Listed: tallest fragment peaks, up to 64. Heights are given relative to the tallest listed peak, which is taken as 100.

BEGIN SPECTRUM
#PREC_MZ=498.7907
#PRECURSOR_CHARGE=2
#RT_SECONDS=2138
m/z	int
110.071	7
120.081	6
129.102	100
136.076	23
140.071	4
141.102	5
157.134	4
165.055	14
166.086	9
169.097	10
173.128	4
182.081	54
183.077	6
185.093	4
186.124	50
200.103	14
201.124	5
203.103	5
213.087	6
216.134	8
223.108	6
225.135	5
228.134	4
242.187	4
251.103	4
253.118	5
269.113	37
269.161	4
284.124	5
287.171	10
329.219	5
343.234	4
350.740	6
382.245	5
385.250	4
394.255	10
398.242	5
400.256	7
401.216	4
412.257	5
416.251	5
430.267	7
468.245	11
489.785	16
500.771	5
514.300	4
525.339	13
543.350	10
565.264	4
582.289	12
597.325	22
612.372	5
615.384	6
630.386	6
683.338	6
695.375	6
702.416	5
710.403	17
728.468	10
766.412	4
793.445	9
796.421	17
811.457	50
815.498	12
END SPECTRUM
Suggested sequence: GKTIKSISY (99%)
Modified residues: none; Molecular formula: C45H77N11O14; Error: +1.7 ppm; Share of listed intensity explained: 53%; Bond coverage: 6 of 8; Protein's organism: Homo sapiens; Order not shown by the fragments: G1-K2, K5-S6
Peaks accounted for:
immonium Y: 136.08
b2-NH3+: 169.10
int(SI-CO): 173.13
y1+: 182.08
b2+: 186.12
int(SI): 201.12
int(KS): 216.13
int(IK): 242.19
y2-H2O+: 251.10
y2+: 269.11
b3-H2O+: 269.16
b3+: 287.17
int(IKS): 329.22
int(KTI): 343.23
b4-H2O+: 382.25
b4+: 400.26
int(KSIS): 416.25
int(TIKS): 430.27
p-H2O++: 489.79
y5+: 597.33
b6+: 615.38
y6+: 710.40
b7+: 728.47
y7-H2O+: 793.45
y7+: 811.46
b8+: 815.50

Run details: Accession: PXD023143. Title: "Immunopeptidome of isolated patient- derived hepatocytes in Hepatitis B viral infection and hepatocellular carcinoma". The sample originates from Homo sapiens. The study maps HLA class I peptides presented by primary hepatocytes isolated from liver tissue of patients with HBV infection and/or hepatocellular carcinoma, to find HBV-derived and tumour-associated antigen peptides for immunotherapy. Hepatocytes from tumour-free and tumour tissues were isolated without perfusion, HLA-I complexes were immunoprecipitated, and the eluted peptides were identified by LC-MS/MS. Sample details: extract: HLA-I bound peptides (immunoprecipitation). No digest: the peptides were measured without adding a protease. Fragmentation was carried out by HCD, with Orbitrap Fusion Lumos as the instrument.